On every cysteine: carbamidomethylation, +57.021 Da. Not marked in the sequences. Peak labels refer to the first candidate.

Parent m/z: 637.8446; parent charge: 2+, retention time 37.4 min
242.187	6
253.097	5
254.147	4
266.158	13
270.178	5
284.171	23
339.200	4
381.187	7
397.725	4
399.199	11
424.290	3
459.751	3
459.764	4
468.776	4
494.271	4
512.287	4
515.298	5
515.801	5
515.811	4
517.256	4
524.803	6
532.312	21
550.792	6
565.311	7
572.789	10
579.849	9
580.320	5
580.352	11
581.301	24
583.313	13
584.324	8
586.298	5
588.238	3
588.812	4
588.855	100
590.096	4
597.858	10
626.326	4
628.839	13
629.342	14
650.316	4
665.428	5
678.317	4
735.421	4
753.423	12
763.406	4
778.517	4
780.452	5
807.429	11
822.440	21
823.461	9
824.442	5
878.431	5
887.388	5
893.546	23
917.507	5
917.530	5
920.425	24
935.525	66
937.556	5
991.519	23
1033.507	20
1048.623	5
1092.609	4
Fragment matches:
* 588.855 = p-H3PO4²⁺
* 935.525 = y9-H3PO4
* 581.301 = y10²⁺
* 920.425 = y8
* 991.519 = b9
* 893.546 = b9-H3PO4
* 284.171 = y2
* 532.312 = y10-H3PO4²⁺
* 822.440 = y8-H3PO4
* 1033.507 = y9
* 629.342 = p-NH3²⁺
* 266.158 = y2-H2O
* 628.839 = p-H2O²⁺
* 583.313 = y5
* 753.423 = y7
* 399.199 = y3
* 572.789 = y10-NH3²⁺
* 565.311 = y5-H2O
* 381.187 = y3-H2O
* 242.187 = b2
* 515.801 = b10-H3PO4²⁺
* 665.428 = b7-H3PO4
* 512.287 = y4
* 494.271 = y4-H2O
* 735.421 = y7-H2O
* 517.256 = y9²⁺
* 778.517 = b8-H3PO4
* 763.406 = b7
* 424.290 = b4-H3PO4
Leading candidate: IKLS[+79.9663]GLALDHK
Confidence: confident, 99%
Runners-up: -
PTMs: phosphorylation on S4; Monoisotopic mass: 1273.6795 Da; Error: -3.8 ppm; Matched intensity: 72%; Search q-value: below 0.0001; Protein match: Large neutral amino acids transporter small subunit 3 (SLC43A1, O75387); Position in protein: 234-244; Protein's organism: Homo sapiens; Observed mass: 1273.675 Da

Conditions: The analysed material came from Homo sapiens. Protease for the digest: trypsin. Acquired on autoflex.